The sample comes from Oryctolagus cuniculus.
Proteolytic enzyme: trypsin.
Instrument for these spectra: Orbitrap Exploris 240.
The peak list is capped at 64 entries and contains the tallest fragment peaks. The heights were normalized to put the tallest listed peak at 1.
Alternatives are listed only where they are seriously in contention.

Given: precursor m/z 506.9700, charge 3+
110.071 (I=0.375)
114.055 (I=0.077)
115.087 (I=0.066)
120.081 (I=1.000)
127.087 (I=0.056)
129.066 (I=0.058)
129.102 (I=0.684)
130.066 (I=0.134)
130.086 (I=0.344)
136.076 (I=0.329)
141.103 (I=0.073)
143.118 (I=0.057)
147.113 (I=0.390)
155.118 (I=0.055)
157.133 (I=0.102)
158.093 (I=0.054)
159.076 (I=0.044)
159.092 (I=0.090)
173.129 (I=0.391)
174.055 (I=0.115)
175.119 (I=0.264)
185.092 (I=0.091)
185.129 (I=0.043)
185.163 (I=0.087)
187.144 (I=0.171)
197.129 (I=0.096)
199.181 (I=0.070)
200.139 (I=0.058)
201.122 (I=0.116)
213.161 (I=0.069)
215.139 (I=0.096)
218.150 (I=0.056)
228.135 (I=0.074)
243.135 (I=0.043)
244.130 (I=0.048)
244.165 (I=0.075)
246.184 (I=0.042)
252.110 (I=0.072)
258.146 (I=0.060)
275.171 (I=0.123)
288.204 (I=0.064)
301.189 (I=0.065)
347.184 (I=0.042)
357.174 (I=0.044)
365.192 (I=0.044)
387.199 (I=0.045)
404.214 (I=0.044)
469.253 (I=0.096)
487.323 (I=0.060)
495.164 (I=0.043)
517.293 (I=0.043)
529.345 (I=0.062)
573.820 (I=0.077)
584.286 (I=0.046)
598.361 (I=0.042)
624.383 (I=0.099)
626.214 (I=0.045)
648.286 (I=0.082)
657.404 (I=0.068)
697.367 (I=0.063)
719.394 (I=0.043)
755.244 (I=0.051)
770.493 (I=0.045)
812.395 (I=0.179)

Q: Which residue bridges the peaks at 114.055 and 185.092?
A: Gap 71.037: alanine (A), residue mass 71.037.

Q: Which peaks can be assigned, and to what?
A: 147.113: y1 +K; 187.144: y3^2 +LL; 487.323: y4 +N; 244.165: y4^2; 624.383: y5 +H; 114.055: b1 +[Acetyl]-A; 185.092: b2 +A; 573.820: b10^2; 129.102: y1-H2O; 130.086: y1-NH3; 357.174: internal-DQL; 365.192: internal-IHN; 110.071: imm(H)

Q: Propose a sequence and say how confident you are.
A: [Acetyl]-AALKDQLIHNLLK
Reliability: firm, 99%
Probably co-isolated: TVDLDFFR, charge 2, m/z 506.76; its peaks: 175.119: y1; 201.122: b2; 469.253: y3; 584.286: y4; 697.367: y5; 812.395: y6